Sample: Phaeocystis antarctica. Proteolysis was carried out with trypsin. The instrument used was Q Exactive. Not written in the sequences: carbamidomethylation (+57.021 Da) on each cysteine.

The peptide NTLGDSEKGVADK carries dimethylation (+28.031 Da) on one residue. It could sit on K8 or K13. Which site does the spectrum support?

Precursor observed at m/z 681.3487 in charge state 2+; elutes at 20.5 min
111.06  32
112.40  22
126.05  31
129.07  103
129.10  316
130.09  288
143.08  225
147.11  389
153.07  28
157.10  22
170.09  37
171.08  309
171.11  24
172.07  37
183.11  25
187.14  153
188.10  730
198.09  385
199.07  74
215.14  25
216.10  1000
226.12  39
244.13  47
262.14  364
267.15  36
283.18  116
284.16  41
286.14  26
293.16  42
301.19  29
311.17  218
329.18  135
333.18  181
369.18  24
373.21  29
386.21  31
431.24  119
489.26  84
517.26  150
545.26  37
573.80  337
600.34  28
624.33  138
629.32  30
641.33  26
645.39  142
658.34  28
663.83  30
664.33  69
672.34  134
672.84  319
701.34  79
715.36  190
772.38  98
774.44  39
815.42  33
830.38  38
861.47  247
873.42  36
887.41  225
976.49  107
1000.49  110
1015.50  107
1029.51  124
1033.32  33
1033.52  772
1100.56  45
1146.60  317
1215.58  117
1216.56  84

Answer: K8 (NTLGDSEK[Dimethyl]GVADK). The observation of y1 at 147.11, y2 at 262.14 and y3 at 333.18 is consistent with K8 and inconsistent with K13.

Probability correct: 0.90
Interpreted peaks: 147.11 y1, 262.14 y2, 333.18 y3, 489.26 y5, 645.39 y6, 774.44 y7, 861.47 y8, 431.24 y8++, 976.49 y9, 1033.52 y10, 517.26 y10++, 1146.60 y11, 573.80 y11++, 624.33 y12++, 216.10 b2, 329.18 b3, 386.21 b4, 873.42 b8, 1029.51 b10, 1100.56 b11, 1215.58 b12, 129.10 y1-H2O, 130.09 y1-NH3, 244.13 y2-H2O, 1015.50 y10-H2O, 198.09 b2-H2O, 199.07 b2-NH3, 311.17 b3-H2O, 369.18 b4-NH3, 188.10 a2, 301.19 a3, 672.34 p-H2O++, 672.84 p-NH3++, 157.10 internal-GV, 171.11 internal-LG, 187.14 internal-TL-CO, 215.14 internal-TL, 286.14 internal-LGD